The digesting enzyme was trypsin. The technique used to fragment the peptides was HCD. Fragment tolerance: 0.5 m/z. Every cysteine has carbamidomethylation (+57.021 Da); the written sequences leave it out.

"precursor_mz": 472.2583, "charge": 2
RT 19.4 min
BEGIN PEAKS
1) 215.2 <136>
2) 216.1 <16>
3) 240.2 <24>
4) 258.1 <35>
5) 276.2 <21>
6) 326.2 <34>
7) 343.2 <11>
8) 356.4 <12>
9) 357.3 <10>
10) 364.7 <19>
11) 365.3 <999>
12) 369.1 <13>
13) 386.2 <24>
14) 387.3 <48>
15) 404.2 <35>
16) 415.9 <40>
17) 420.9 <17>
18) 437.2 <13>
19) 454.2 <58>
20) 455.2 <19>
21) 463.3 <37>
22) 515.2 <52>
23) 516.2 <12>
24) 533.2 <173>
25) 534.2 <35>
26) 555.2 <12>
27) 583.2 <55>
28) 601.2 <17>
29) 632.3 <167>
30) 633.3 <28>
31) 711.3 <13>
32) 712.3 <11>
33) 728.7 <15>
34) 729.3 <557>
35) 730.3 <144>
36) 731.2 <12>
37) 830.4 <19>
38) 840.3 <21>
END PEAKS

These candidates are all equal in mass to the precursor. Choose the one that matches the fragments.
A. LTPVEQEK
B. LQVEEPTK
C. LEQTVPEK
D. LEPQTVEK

Option A, LTPVEQEK. Matched b and y ions: 9 for A, 2 for B, 3 for C and 3 for D.

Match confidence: 99%
Annotation: b2 (215.2), y2 (276.2), y6++ (365.3), y3-H2O (386.2), y3 (404.2), y7++ (415.9), prec-H2O++ (463.3), y4-H2O (515.2), y4 (533.2), y4 iso1 (534.2), y5 (632.3), y5 iso1 (633.3), y6 (729.3), y6 iso1 (730.3)